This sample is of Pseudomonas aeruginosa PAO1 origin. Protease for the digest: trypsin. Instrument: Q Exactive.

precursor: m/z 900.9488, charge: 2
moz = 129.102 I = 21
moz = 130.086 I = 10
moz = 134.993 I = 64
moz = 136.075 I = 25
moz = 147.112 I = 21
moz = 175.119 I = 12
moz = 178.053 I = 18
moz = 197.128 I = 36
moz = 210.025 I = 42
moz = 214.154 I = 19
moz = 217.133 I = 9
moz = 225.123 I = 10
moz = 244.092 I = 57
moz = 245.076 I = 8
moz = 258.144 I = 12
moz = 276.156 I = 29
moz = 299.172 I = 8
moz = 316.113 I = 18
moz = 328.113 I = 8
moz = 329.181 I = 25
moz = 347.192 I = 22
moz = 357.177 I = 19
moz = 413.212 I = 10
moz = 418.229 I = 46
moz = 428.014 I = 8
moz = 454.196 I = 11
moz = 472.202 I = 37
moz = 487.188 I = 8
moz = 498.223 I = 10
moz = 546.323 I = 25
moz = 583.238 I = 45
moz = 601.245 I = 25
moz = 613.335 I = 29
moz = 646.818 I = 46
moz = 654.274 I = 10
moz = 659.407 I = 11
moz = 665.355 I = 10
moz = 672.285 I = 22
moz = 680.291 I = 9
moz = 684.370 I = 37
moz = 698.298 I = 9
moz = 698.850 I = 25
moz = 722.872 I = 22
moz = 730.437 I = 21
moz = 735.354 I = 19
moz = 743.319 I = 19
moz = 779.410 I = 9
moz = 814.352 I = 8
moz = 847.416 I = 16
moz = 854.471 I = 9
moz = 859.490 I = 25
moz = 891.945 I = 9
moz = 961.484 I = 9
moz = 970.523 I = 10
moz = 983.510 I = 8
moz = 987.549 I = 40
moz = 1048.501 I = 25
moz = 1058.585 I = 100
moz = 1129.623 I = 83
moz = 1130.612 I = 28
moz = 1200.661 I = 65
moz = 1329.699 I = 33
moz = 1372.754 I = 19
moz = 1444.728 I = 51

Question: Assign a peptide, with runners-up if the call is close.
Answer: AGDLDEAAAQEALKAAEK (confidence 99%)

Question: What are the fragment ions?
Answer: 129.102 -> y1-H2O, 130.086 -> y1-NH3, 147.112 -> y1, 244.092 -> b3, 245.076 -> DE internal, 258.144 -> y2-H2O, 276.156 -> y2, 316.113 -> DEA internal, 329.181 -> y3-H2O, 347.192 -> y3, 357.177 -> b4, 418.229 -> y4, 454.196 -> b5-H2O, 472.202 -> b5, 546.323 -> y5, 583.238 -> b6-H2O, 601.245 -> b6, 654.274 -> b7-H2O, 659.407 -> y6, 665.355 -> y13^2+, 672.285 -> b7, 722.872 -> y14^2+, 730.437 -> y7, 743.319 -> b8, 779.410 -> y15^2+, 814.352 -> b9, 859.490 -> y8, 891.945 -> precursor-H2O^2+, 970.523 -> y9-NH3, 987.549 -> y9, 1058.585 -> y10, 1129.623 -> y11, 1200.661 -> y12, 1329.699 -> y13, 1444.728 -> y14